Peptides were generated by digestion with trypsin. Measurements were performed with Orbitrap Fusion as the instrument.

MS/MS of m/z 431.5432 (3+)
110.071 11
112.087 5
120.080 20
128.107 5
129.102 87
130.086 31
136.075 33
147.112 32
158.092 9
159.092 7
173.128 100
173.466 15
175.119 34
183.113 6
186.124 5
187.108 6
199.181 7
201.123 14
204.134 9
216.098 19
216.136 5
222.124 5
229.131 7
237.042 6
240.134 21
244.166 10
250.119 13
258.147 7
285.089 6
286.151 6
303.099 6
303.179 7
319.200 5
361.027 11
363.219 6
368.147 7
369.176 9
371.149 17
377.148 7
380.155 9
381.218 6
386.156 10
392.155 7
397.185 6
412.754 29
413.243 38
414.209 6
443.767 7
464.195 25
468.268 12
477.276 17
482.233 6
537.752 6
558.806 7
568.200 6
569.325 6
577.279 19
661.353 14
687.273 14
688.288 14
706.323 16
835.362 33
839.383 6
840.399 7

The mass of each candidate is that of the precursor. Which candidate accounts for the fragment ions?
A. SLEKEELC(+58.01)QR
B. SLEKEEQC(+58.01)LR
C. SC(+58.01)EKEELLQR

The answer is SLEKEELC(+58.01)QR, option A.

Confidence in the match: 99%
Annotation: 112.087 = immonium R-NH3, 158.092 = y1-NH3, 173.128 = a2, 175.119 = y1, 183.113 = b2-H2O, 201.123 = b2, 286.151 = y2-NH3, 303.179 = y2, 464.195 = y3, 482.233 = y7++, 537.752 = y8-H2O++, 577.279 = y4, 706.323 = y5, 835.362 = y6